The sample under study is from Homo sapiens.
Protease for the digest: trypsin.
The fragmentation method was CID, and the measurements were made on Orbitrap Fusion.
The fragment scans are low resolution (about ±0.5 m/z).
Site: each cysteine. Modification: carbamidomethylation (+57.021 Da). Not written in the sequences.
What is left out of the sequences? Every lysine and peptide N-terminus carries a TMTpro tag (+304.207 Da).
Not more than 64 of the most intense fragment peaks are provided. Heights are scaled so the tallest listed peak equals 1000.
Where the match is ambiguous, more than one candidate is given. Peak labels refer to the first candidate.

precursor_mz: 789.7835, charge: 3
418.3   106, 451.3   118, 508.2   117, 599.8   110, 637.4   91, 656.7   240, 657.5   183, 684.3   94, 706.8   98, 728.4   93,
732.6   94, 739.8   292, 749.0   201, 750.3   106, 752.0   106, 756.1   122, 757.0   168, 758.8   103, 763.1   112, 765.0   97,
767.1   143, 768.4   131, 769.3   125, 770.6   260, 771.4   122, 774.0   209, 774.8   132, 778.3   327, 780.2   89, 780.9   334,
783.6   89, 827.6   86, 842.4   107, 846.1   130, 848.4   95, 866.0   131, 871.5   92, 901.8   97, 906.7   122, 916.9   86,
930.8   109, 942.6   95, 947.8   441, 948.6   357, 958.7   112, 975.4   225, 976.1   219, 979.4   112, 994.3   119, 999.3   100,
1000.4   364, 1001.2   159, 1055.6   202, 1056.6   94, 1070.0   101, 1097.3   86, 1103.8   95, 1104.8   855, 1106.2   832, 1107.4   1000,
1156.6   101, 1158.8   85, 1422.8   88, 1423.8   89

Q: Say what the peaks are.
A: y1+ 451.3 | y2+ 508.2 | y3+ 637.4 | y5+ 871.5 | y6+ 958.7 | y7+ 1055.6 | y13++ 975.4 | b1+ 418.3 | b6++ 599.8 | b9++ 749.0 | b12++ 930.8 | b11++ or y10-H2O++ 866.0 | y7+ M+1 1056.6

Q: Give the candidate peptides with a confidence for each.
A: IGGSFKNPSSFEGK
Chance of being right: 0.99
Runners-up: nothing close

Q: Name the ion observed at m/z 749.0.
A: m/z: 749.0 | Ion: b9++ | Description: the first 9 residues (IGGSFKNPS), charge 2+